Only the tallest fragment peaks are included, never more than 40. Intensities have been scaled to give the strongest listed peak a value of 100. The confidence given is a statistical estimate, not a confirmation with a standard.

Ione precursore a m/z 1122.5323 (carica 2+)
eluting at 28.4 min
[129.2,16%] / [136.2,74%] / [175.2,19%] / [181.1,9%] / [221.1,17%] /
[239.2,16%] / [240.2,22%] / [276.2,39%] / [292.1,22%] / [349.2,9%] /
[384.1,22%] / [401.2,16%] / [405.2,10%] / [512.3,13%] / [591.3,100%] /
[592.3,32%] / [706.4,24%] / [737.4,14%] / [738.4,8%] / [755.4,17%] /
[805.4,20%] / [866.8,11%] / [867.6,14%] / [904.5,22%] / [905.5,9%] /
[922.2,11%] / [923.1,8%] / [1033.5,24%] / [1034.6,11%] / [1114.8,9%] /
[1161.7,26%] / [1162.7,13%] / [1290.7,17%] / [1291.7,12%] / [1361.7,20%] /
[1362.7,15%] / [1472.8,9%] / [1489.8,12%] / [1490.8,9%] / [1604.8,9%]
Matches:
1) YGYQKDQAEKEVVDWETR, probability 99%
PTMs: none | Formula: C99H146N26O34 | Calculated mass: 2243.0495 Da | Error: +0.3 ppm | Protein match: UPF0337 protein YjbJ (yjbJ, P68207) | Residues: 47-64 | Species: Escherichia coli | Order taken from the database: Y1-G2
Labelled peaks: 175.2 y1, 221.1 b2, 276.2 y2, 384.1 b3, 405.2 y3, 512.3 b4, 591.3 y4, 592.3 y4 isotope, 706.4 y5, 737.4 b6-H2O, 755.4 b6, 805.4 y6, 904.5 y7, 905.5 y7 isotope, 922.2 y15-H2O^2, 1033.5 y8, 1034.6 y8 isotope, 1161.7 y9, 1162.7 y9 isotope, 1290.7 y10, 1291.7 y10 isotope, 1361.7 y11, 1362.7 y11 isotope, 1472.8 y12-NH3, 1489.8 y12, 1490.8 y12 isotope, 1604.8 y13

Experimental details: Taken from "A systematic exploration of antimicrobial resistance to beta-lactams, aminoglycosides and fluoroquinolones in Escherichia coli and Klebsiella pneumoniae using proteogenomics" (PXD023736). This one is from Escherichia coli. Overnight Mueller-Hinton II broth cultures pelleted; lysis in deoxycholate buffer with heat and sonication, reduction, alkylation, acetone precipitation, trypsin digestion; nano-LC C18 90-min gradient, Orbitrap Fusion Lumos DDA, HCD with ion trap MS/MS. Experimental condition: material: cell pellet; medium: Mueller-Hinton II broth; time: overnight culture. Proteolysis: trypsin. Measured on Orbitrap Fusion Lumos (HCD). Fragment masses are of low resolution, good to about 0.5 m/z.